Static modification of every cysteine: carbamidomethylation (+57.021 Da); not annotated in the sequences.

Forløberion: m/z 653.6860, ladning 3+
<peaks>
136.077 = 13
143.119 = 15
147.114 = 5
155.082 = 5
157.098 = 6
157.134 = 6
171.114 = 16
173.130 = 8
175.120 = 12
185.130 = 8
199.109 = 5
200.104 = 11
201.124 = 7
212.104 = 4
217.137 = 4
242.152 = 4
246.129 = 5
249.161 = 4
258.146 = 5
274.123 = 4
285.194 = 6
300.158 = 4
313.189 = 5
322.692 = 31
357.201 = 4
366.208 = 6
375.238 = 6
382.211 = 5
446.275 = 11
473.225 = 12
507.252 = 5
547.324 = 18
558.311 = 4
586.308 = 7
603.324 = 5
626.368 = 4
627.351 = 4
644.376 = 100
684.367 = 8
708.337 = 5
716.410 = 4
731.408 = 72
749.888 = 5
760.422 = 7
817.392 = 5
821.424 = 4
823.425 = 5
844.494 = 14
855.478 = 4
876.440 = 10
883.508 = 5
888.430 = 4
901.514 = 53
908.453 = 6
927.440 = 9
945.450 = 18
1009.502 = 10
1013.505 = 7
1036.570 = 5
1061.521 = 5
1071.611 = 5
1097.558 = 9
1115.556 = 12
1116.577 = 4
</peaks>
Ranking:
  AGALCLSSGAGLGLSPTASLR, 0.99
Elemental formula: C82H143N25O28S; Error: +5.4 ppm; Share of listed intensity explained: 77%; Protein match: Alpha-2-macroglobulin (A2M, F6RI47); Taxon: Equus caballus; Residues whose order the peaks leave open: A1-A3, S7-G9, S19-L20
Explained peaks:
<peaks>
136.077 = 13 [?]
143.119 = 15 [int. GL-CO]
147.114 = 5 [?]
155.082 = 5 [?]
157.098 = 6 [?]
157.134 = 6 [int. AL-CO]
171.114 = 16 [int. GL]
173.130 = 8 [int. LS-CO]
175.120 = 12 [y1]
185.130 = 8 [int. AL]
199.109 = 5 [int. PT]
200.104 = 11 [b3]
201.124 = 7 [int. LS]
212.104 = 4 [?]
217.137 = 4 [?]
242.152 = 4 [int. GAL]
246.129 = 5 [int. LC-CO]
249.161 = 4 [?]
258.146 = 5 [int. GLS]
274.123 = 4 [int. LC]
285.194 = 6 [a4]
300.158 = 4 [?]
313.189 = 5 [b4]
322.692 = 31 [y6^2]
357.201 = 4 [y7-H2O^2]
366.208 = 6 [y7^2]
375.238 = 6 [y3]
382.211 = 5 [?]
446.275 = 11 [y4]
473.225 = 12 [b5]
507.252 = 5 [?]
547.324 = 18 [y5]
558.311 = 4 [a6]
586.308 = 7 [b6]
603.324 = 5 [?]
626.368 = 4 [y6-H2O]
627.351 = 4 [y6-NH3]
644.376 = 100 [y6]
684.367 = 8 [?]
708.337 = 5 [?]
716.410 = 4 [?]
731.408 = 72 [y7]
749.888 = 5 [?]
760.422 = 7 [?]
817.392 = 5 [b9]
821.424 = 4 [?]
823.425 = 5 [?]
844.494 = 14 [y8]
855.478 = 4 [?]
876.440 = 10 [?]
883.508 = 5 [y9-H2O]
888.430 = 4 [b10]
901.514 = 53 [y9]
908.453 = 6 [?]
927.440 = 9 [b11-H2O]
945.450 = 18 [b11]
1009.502 = 10 [?]
1013.505 = 7 [?]
1036.570 = 5 [?]
1061.521 = 5 [?]
1071.611 = 5 [?]
1097.558 = 9 [b13-H2O]
1115.556 = 12 [b13]
1116.577 = 4 [?]
</peaks>

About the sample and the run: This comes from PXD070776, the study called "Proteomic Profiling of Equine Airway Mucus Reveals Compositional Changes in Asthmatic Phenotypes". The material is from Equus caballus. The sample: material: airway mucus from bronchoalveolar lavage fluid; extract: Alcian Blue precipitated mucus pellet, FASP tryptic digest. Digestion protease: trypsin. MS instrument: Q Exactive HF | fragmentation: HCD.